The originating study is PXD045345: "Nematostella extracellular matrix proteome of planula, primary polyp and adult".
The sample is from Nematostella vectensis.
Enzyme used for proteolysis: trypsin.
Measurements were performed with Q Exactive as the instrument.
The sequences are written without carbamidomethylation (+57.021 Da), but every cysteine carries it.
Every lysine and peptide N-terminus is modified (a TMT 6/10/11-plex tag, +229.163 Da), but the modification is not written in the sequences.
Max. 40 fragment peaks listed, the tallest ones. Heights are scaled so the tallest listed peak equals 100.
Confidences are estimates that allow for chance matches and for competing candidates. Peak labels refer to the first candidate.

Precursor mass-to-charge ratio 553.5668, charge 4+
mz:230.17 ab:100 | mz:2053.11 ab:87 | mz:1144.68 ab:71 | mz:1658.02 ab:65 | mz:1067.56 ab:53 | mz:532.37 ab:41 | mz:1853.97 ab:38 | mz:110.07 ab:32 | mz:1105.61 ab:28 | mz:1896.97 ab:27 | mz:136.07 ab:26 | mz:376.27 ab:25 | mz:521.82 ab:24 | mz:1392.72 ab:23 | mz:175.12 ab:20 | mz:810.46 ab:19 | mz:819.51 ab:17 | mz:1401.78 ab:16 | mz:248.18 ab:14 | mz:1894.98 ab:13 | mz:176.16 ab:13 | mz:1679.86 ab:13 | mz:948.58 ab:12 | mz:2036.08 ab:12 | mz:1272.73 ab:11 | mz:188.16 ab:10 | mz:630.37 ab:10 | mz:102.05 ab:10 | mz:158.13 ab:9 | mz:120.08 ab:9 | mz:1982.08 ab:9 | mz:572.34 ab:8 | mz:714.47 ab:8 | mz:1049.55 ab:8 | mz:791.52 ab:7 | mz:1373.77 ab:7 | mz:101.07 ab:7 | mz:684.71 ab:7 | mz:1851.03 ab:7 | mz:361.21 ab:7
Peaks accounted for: 376.27 y_1; 532.37 y_2; 810.46 y_4; 1067.56 y_6; 1392.72 y_9; 1851.03 y_11; 361.21 b_1; 819.51 b_3; 1144.68 b_6; 1272.73 b_7; 1401.78 b_8; 1679.86 b_10; 630.37 y_3-NH3; 1049.55 y_6-H2O; 791.52 a_3; 1373.77 a_8; 101.07 imm. Q; 102.05 imm. E; 136.07 imm. Y; 230.17 cleaved tag
Match: MTKPLDQEYDRK (high, 99%)
Chemical formula: C89[13C]12H166N21[15N]3O28S
Explained intensity: 52%
Protein match: Uncharacterized protein (NEMVEDRAFT_v1g207976, A7S7G8)
Protein's organism: Nematostella vectensis